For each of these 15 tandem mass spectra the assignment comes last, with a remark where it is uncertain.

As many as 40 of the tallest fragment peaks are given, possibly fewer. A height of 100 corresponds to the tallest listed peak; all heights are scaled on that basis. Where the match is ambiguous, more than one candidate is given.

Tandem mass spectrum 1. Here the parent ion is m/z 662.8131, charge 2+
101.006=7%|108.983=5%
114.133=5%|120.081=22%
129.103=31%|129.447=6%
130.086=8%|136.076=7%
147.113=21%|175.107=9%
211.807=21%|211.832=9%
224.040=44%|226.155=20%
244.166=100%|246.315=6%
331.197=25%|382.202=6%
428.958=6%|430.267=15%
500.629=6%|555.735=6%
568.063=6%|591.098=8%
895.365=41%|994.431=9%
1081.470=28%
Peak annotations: [(244.17, "y2+"), (895.37, "b7+"), (129.10, "y1-H2O+"), (1081.47, "b9+"), (331.20, "y3+"), (147.11, "y1+"), (226.16, "y2-H2O+"), (430.27, "y4+"), (994.43, "b8+"), (130.09, "y1-NH3+"), (136.08, "immonium Y")]
Top candidate: N[+0.9840]RVDYMDVSPK
Probability: 80%

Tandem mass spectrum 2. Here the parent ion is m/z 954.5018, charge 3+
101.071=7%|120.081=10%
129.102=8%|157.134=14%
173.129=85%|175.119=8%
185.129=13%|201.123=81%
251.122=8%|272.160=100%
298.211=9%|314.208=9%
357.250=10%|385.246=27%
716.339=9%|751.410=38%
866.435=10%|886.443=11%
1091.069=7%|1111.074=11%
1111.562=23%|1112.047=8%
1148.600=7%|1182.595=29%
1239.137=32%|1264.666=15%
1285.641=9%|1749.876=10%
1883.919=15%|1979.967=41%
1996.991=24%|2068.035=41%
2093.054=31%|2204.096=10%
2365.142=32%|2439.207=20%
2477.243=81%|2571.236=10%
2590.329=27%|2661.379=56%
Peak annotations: nothing assigned
Top candidate: not identified

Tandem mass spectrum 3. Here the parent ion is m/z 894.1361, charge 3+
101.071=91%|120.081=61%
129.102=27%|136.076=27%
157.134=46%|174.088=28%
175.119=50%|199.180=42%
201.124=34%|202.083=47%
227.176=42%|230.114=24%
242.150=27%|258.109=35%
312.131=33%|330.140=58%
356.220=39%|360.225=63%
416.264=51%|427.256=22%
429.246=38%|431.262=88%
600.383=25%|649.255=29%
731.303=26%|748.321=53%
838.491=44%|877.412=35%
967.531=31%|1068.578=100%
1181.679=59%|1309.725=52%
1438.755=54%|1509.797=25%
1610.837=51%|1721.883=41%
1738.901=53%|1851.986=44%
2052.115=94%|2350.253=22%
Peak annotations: nothing assigned
Top candidate: none found

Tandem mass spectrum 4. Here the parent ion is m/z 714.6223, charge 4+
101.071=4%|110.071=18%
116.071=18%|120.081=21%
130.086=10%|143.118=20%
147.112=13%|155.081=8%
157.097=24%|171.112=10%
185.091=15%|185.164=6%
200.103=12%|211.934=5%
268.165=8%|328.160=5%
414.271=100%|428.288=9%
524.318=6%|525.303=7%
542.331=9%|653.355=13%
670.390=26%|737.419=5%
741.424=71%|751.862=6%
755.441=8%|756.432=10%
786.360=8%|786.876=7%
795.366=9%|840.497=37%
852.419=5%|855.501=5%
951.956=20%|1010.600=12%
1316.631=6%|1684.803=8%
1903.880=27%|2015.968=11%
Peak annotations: [(414.27, "y4+"), (741.42, "y7+"), (840.50, "y8+"), (670.39, "y6+"), (157.10, "a2+"), (120.08, "immonium F"), (951.96, "b19++"), (143.12, "internal-GL-CO"), (110.07, "immonium H"), (185.09, "b2+"), (147.11, "y1+"), (653.36, "y6-NH3+"), (1010.60, "y10+"), (200.10, "internal-AQ"), (2015.97, "b20+"), (171.11, "internal-GL"), (130.09, "y1-NH3+"), (795.37, "b16++"), (542.33, "y5+"), (786.36, "b16-H2O++"), (155.08, "internal-PG"), (1684.80, "b17-H2O+"), (268.17, "internal-PGI"), (525.30, "y5-NH3+"), (751.86, "b15++"), (1316.63, "b13+"), (328.16, "internal-AQQ"), (101.07, "immonium Q")]
Top candidate: SPFGGGVHTPELHADSLE[+14.0157]GLVAQQPGIK
Probability: 40%

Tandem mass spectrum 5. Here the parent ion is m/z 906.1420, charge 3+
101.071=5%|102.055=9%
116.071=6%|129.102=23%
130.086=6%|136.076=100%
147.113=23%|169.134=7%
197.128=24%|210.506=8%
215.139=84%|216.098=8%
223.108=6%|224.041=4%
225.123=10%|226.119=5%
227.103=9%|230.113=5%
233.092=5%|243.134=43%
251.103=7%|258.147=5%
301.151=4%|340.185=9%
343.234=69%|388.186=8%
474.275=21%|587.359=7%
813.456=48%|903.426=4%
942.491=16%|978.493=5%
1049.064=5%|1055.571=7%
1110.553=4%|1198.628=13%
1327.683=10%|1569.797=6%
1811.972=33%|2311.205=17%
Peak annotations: [(136.08, "immonium Y"), (215.14, "a2+"), (343.23, "y3+"), (813.46, "y7+"), (243.13, "b2+"), (197.13, "internal-PV"), (147.11, "y1+"), (129.10, "y1-H2O+"), (474.28, "y4+"), (2311.21, "y20+"), (942.49, "y8+"), (1198.63, "y10+"), (225.12, "b2-H2O+"), (1327.68, "y11+"), (340.19, "internal-IEP"), (227.10, "internal-EP"), (102.06, "a1+"), (388.19, "b3-H2O+"), (216.10, "internal-SQ"), (251.10, "internal-YS"), (587.36, "y5+"), (1055.57, "y9+"), (169.13, "internal-PV-CO"), (223.11, "internal-YS-CO"), (130.09, "y1-NH3+"), (1569.80, "y13+"), (258.15, "internal-KE"), (233.09, "internal-YS-H2O"), (101.07, "immonium Q"), (230.11, "internal-QT"), (301.15, "internal-TQA"), (903.43, "b8-H2O+")]
Top candidate: ELYSQTQAILNKEE[+14.0157]IEPEIMPVK
Probability: 85%
Next best: ELYSQTQAILNKE[+14.0157]EIEPEIMPVK (confidence 5%)
Too few site-determining ions to place the modification firmly.
Explained intensity: 90%

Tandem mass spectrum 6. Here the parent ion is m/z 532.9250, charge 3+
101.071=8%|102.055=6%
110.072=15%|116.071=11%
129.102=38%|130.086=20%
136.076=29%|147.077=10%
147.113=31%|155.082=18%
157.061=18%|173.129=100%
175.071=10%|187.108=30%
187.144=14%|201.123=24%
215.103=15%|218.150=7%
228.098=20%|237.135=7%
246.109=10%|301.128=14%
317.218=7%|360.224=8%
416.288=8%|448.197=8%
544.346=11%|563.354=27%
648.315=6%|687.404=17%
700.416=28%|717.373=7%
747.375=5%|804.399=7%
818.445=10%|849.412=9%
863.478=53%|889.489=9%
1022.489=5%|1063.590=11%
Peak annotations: [(129.10, "y1-H2O+"), (147.11, "y1+"), (201.12, "y2-NH3+"), (130.09, "y1-NH3+"), (175.07, "a2+"), (218.15, "y2+"), (804.40, "y7-H2O+"), (102.06, "immonium E"), (1022.49, "y9+")]
Top candidate: SDIMKGE[+14.0157]EISC[+71.0371]TAK
Probability: 25%
Next best: SDIMKGEE[+14.0157]ISC[+71.0371]TAK (confidence 10%)
Too few site-determining ions to place the modification firmly.

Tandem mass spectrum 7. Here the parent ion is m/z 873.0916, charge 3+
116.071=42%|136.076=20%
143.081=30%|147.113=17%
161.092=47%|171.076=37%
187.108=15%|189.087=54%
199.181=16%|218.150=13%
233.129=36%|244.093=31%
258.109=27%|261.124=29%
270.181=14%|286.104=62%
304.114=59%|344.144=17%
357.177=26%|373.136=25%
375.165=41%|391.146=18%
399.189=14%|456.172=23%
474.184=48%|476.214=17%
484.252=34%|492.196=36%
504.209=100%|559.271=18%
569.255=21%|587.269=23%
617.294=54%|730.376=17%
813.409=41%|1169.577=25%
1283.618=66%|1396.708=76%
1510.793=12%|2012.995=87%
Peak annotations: nothing assigned
Top candidate: unassigned

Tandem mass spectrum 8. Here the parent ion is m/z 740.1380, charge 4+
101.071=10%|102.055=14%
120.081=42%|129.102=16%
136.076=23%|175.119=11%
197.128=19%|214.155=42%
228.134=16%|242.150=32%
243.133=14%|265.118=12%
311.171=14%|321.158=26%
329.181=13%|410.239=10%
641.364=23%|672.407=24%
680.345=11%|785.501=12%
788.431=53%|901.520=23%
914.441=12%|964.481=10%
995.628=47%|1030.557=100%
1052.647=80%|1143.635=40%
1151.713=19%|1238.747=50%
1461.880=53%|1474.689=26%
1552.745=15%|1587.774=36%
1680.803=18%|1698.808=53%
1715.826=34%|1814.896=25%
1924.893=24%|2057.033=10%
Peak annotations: [(1030.56, "b8+"), (1698.81, "y14-NH3+"), (788.43, "b6+"), (214.16, "internal-QI-CO"), (120.08, "immonium F"), (1143.64, "b9+"), (1587.77, "y13+"), (1715.83, "y14+"), (242.15, "internal-QI"), (1474.69, "y12+"), (321.16, "y2+"), (1814.90, "y15+"), (641.36, "b5+"), (901.52, "b7+"), (228.13, "internal-VQ"), (129.10, "y1-H2O+"), (102.06, "immonium E"), (243.13, "internal-LE"), (914.44, "y7+"), (101.07, "immonium Q"), (2057.03, "y17+")]
Top candidate: RLLEEFLELVQIDSETKHE[+14.0157]AEIC[+71.0371]K
Probability: 20%
Next best: RLLEEFLELVQIDSETKHEAE[+14.0157]IC[+71.0371]K (confidence 20%)
Too few site-determining ions to place the modification firmly.

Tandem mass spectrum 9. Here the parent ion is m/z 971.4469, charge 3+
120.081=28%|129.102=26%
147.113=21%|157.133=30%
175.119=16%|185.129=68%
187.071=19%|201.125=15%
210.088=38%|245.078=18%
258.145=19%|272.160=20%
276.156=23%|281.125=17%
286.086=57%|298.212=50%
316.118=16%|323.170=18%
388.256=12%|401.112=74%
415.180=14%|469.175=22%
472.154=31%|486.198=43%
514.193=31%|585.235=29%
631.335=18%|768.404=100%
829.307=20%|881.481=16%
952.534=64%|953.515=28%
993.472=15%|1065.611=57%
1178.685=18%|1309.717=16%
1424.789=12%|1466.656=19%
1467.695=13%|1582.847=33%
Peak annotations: [(768.40, "y6+"), (401.11, "b4+"), (185.13, "internal-LA"), (952.53, "y8+"), (1065.61, "y9+"), (286.09, "b3+"), (298.21, "internal-LLA"), (1582.85, "y14+"), (514.19, "b5+"), (157.13, "internal-LA-CO"), (585.24, "b6+"), (129.10, "y1-H2O+"), (276.16, "y2+"), (147.11, "y1+"), (829.31, "b8+"), (187.07, "internal-AD"), (258.15, "y2-H2O+"), (245.08, "internal-DE"), (631.34, "y5+"), (1178.69, "y10+"), (1309.72, "y11+"), (881.48, "y7+"), (415.18, "internal-DLAD")]
Top candidate: N[-17.0265]GMDLADEVGDETTGDMLLAIHQNIEK
Probability: 70%

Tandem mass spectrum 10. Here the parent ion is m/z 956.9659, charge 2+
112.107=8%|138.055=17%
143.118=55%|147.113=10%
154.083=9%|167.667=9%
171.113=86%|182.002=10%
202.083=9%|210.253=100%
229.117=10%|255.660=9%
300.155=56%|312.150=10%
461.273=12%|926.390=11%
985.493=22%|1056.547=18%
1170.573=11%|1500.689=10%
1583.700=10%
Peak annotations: [(171.11, "b2+"), (300.16, "b3+"), (143.12, "a2+"), (985.49, "y9+"), (461.27, "y4+"), (1170.57, "y11+"), (1500.69, "y14+"), (229.12, "internal-VE"), (147.11, "y1+"), (202.08, "internal-SN")]
Top candidate: AVELSNENAEQN[-17.0265]GITNVK
Probability: 30%
Next best: AVELSNENAEQ[-17.0265]NGITNVK (confidence 10%)
Too few site-determining ions to place the modification firmly.

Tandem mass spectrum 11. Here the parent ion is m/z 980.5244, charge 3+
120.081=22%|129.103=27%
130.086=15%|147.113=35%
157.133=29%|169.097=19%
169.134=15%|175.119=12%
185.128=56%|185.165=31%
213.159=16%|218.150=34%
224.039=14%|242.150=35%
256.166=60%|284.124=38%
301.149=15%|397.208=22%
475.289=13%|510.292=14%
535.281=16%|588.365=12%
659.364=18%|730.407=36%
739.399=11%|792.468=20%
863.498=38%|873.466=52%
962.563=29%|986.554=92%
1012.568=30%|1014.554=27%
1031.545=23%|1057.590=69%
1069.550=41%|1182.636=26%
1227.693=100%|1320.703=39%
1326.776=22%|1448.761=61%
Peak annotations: [(1227.69, "y12+"), (986.55, "y9+"), (1057.59, "y10+"), (185.13, "internal-AL"), (873.47, "y8+"), (1069.55, "b10+"), (284.12, "internal-PDA"), (730.41, "y7+"), (242.15, "internal-GLA"), (147.11, "y1+"), (218.15, "y2+"), (157.13, "internal-AL-CO"), (129.10, "y1-H2O+"), (1182.64, "b11+"), (397.21, "internal-PDAL"), (659.36, "y6+"), (535.28, "b10++"), (130.09, "y1-NH3+"), (510.29, "internal-PDALL")]
Top candidate: SKNETPDALLIASGSEVGLAIE[+14.0157]AQAELAK
Probability: 40%

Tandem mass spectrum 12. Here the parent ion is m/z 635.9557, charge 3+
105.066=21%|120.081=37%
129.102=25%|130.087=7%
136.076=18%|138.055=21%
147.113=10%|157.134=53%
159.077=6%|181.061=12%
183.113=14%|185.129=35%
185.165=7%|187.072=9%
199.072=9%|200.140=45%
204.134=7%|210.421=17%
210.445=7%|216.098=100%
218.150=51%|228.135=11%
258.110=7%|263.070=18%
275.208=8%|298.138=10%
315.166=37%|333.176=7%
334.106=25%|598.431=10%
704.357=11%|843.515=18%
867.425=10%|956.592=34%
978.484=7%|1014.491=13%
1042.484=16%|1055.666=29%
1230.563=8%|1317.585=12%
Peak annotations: nothing assigned
Top candidate: none found

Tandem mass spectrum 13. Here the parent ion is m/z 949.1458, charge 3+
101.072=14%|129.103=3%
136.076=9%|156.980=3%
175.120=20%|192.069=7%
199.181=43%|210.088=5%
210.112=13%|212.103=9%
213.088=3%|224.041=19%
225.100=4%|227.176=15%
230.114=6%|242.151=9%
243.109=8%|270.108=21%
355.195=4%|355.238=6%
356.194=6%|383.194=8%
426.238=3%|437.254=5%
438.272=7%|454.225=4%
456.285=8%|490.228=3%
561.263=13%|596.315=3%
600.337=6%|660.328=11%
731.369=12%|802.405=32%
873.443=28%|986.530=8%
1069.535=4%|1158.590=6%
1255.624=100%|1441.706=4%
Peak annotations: [(1255.62, "y13+"), (199.18, "a2+"), (802.41, "y8+"), (873.44, "y9+"), (270.11, "internal-PGD"), (175.12, "y1+"), (227.18, "b2+"), (101.07, "immonium Q"), (561.26, "y5+"), (731.37, "y7+"), (660.33, "y6+"), (136.08, "immonium Y"), (212.10, "internal-QT-H2O"), (242.15, "internal-IQ"), (986.53, "y10+"), (383.19, "internal-PGDI"), (456.29, "b4+"), (438.27, "b4-H2O+"), (230.11, "internal-QT"), (355.24, "b3+"), (1158.59, "y12+"), (490.23, "y4+")]
Top candidate: IIQTYQDEN[+0.9840]GKLSVPGDIAAAVAEADR
Probability: 85%
Explained intensity: 78%

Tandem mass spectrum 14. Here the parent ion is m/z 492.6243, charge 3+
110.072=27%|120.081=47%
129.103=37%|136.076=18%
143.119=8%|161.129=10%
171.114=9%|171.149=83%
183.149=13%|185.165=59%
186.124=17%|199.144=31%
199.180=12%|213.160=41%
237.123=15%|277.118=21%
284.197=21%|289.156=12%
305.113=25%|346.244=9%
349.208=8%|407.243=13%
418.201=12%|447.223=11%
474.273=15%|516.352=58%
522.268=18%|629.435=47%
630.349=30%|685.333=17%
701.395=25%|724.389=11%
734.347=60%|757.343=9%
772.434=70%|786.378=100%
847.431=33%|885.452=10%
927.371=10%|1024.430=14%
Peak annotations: [(734.35, "b6+"), (516.35, "y5+"), (120.08, "immonium F"), (629.44, "y6+"), (129.10, "y1-H2O+"), (847.43, "b7+"), (284.20, "internal-ILG"), (346.24, "y3+")]
Top candidate: ERFETAILGLGK[+14.0157]K
Probability: 30%
Next best: ERFETAILGLGKK[+14.0157] (confidence 5%)
Too few site-determining ions to place the modification firmly.

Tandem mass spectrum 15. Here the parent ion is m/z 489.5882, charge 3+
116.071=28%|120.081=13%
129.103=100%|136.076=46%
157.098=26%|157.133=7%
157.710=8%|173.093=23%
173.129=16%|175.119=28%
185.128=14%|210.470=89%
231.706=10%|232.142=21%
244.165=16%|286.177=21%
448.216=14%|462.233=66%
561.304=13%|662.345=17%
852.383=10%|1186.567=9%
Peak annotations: [(129.10, "a2+"), (462.23, "y4+"), (136.08, "immonium Y"), (175.12, "y1+"), (157.10, "b2+"), (173.09, "internal-TA"), (232.14, "y2+"), (286.18, "internal-TAI"), (662.35, "y6+"), (185.13, "internal-AI"), (561.30, "y5+"), (157.13, "internal-AI-CO")]
Top candidate: GVTAIAYETVSE[+14.0157]GR
Probability: 40%

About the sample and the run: The material is from Bacillus subtilis subsp. subtilis str. 168. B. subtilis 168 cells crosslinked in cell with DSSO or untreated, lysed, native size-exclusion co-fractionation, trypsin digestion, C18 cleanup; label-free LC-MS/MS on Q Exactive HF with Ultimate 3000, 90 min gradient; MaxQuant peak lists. The proteins were cleaved with trypsin.